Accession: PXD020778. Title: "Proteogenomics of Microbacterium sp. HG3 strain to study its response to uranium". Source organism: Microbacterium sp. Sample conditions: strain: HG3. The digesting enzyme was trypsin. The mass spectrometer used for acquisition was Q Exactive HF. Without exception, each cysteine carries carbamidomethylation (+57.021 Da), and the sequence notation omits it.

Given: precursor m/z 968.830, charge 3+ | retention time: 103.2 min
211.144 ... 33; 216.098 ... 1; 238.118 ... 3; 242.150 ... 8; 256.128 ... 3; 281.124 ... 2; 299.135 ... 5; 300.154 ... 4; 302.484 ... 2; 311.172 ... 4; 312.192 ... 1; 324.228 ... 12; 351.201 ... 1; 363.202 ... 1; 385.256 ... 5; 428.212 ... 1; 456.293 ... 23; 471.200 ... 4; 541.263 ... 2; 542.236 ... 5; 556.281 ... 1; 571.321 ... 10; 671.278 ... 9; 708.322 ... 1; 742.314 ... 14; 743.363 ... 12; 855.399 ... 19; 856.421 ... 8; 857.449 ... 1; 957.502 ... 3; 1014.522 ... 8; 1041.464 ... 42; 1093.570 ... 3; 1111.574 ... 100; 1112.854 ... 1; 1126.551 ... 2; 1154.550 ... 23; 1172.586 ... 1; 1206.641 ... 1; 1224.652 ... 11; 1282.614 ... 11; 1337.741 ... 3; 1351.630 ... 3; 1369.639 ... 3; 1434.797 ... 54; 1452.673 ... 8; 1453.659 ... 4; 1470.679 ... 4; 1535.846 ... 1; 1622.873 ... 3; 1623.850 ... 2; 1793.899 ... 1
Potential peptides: {"DAFHAEAIDALQSTPILPGTLGDDAPLR": "very strong"}
Calculated mass: 2903.4665 Da | Matched intensity: 94% | Bonds covered: 19 of 27 | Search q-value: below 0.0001
Marked peaks:
- 211.144: internal-PI
- 216.098: internal-QS
- 238.118: internal-PGT-H2O
- 242.150: internal-LQ
- 256.128: internal-PGT
- 300.154: internal-AID
- 312.192: internal-TPI
- 324.228: internal-PIL
- 385.256: y3
- 428.212: internal-DALQ
- 456.293: y4
- 471.200: b4
- 541.263: internal-PGTLGD
- 542.236: b5
- 571.321: y5
- 671.278: b6
- 742.314: b7
- 743.363: y7
- 855.399: b8
- 957.502: y9
- 1014.522: y10
- 1041.464: b10
- 1093.570: y11-H2O
- 1111.574: y11
- 1126.551: a11
- 1154.550: b11
- 1206.641: y12-H2O
- 1224.652: y12
- 1282.614: b12
- 1337.741: y13
- 1351.630: b13-H2O
- 1369.639: b13
- 1434.797: y14
- 1452.673: b14-H2O
- 1453.659: b14-NH3
- 1470.679: b14
- 1535.846: y15
- 1622.873: y16
- 1793.899: b17